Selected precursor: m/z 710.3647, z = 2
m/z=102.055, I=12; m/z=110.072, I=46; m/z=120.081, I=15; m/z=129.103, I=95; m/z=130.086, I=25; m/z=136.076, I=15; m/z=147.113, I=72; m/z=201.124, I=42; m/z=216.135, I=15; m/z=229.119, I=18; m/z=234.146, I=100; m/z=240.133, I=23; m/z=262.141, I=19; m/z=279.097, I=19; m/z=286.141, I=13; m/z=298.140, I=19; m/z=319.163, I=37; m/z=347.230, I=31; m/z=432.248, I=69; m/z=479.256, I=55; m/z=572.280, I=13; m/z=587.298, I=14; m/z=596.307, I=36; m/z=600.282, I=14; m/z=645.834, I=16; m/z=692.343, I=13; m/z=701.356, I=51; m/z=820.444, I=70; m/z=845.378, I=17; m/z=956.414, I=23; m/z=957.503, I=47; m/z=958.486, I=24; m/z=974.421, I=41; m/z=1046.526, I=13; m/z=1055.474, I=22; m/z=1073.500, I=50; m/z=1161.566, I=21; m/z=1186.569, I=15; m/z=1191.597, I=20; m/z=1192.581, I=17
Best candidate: EVSFHGSTEVLSK
Est. probability: 0.99
PTMs: none
Formula: C62H98N16O22
Theoretical neutral mass: 1418.7042 Da
Matched intensity: 76%
Backbone bonds with an ion: 8 of 12
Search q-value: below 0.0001
Taxon: Saccharomyces cerevisiae
Peaks accounted for: 102.055: a1, 110.072: H immonium, 120.081: F immonium, 129.103: y1-H2O, 130.086: y1-NH3, 147.113: y1, 201.124: a2, 216.135: y2-H2O, 229.119: b2, 234.146: y2, 298.140: b3-H2O, 347.230: y3, 479.256: y9^2+, 587.298: y11-H2O^2+, 596.307: y11^2+, 600.282: b5, 701.356: parent-H2O^2+, 820.444: y8, 845.378: b8, 956.414: b9-H2O, 957.503: y9, 974.421: b9, 1055.474: b10-H2O, 1073.500: b10, 1186.569: b11, 1191.597: y11

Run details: In terms of species, the sample is from Saccharomyces cerevisiae. Digestion enzyme: trypsin. MS/MS fragmentation: HCD.